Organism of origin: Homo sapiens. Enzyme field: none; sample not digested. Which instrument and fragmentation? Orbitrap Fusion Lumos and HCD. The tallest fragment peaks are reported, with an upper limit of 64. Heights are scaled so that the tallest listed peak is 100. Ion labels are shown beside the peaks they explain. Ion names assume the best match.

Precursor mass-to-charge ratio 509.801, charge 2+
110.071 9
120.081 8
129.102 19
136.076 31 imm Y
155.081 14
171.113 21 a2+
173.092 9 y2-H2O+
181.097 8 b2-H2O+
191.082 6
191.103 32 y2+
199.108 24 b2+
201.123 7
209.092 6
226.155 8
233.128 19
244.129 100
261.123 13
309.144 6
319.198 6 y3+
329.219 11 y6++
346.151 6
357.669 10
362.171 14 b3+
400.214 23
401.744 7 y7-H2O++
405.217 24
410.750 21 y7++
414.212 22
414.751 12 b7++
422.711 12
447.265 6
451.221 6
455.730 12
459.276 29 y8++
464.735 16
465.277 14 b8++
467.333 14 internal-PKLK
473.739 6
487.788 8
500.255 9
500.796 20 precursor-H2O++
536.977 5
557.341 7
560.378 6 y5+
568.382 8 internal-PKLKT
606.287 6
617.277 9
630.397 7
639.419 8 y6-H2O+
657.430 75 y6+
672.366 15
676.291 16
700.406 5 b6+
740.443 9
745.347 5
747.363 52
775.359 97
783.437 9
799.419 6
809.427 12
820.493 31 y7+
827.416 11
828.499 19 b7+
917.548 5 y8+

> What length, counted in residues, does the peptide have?
Number of residues: 9.

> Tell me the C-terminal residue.
Alanine, A.

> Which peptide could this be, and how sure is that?
TPYPKLKTA
ID confidence: 0.99
Not ruled out: none